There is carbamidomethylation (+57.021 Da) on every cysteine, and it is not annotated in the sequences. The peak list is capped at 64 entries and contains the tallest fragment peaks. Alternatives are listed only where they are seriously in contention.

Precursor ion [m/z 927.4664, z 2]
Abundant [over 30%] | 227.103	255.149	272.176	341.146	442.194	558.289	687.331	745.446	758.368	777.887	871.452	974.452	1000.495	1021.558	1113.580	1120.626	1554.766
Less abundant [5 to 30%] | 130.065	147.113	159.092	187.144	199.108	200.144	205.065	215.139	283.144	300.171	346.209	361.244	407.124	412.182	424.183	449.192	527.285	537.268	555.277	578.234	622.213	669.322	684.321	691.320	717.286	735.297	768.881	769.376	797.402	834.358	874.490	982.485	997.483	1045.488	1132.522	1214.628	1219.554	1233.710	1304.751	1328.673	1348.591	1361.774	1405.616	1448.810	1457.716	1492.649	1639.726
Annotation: {"y1+": 147.113, "y3+": 346.209, "y5+": 558.289, "y6+": 687.331, "y7+": 758.368, "y8+": 871.452, "y9+": 1000.495, "y10+": 1113.580, "y11+": 1214.628, "y12+": 1328.673, "y13+": 1457.716, "y14+": 1554.766, "y14++": 777.887, "b2+": 300.171, "y6-H2O+": 669.322, "y9-H2O+": 982.485, "y14-H2O++": 768.881, "y14-NH3++": 769.376, "a2+": 272.176, "internal TI-CO": 187.144, "internal PE-CO": 199.108, "internal TI": 215.139, "internal PE": 227.103, "internal PEN": 341.146, "internal PDQA": 412.182, "internal PENT": 442.194, "internal PENTI": 555.277, "internal PENTIE": 684.321, "Imm-W": 159.092}
Matches:
- WLPENTIEIAEPDQAK [99%]
Calculated mass: 1852.9207 Da; Error: -1.3 ppm; Intensity explained: 59%; Bond coverage: 12 of 15; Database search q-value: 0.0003; From protein: Probable transcriptional regulatory protein slr0989 (slr0989, P74514); Order taken from the database: W1-L2, P12-D13, Q14-A15
Probable second peptide in the scan: M[+15.9949]GSDSGALVFEPSTVTIK (2+, m/z 927.96): b2+ 205.065, y3+ 361.244, b4+ 407.124, b7+ 622.213, b8+ 735.297, y7+ 745.446, y8+ 874.490, y9+ 1021.558, y10+ 1120.626, y11+ 1233.710, y12+ 1304.751, y13+ 1361.774, y14+ 1448.810

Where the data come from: Material from Synechocystis sp. PCC 6803 substr. GT-I was analysed. The proteins had been digested by trypsin. Acquired on Q Exactive HF with HCD.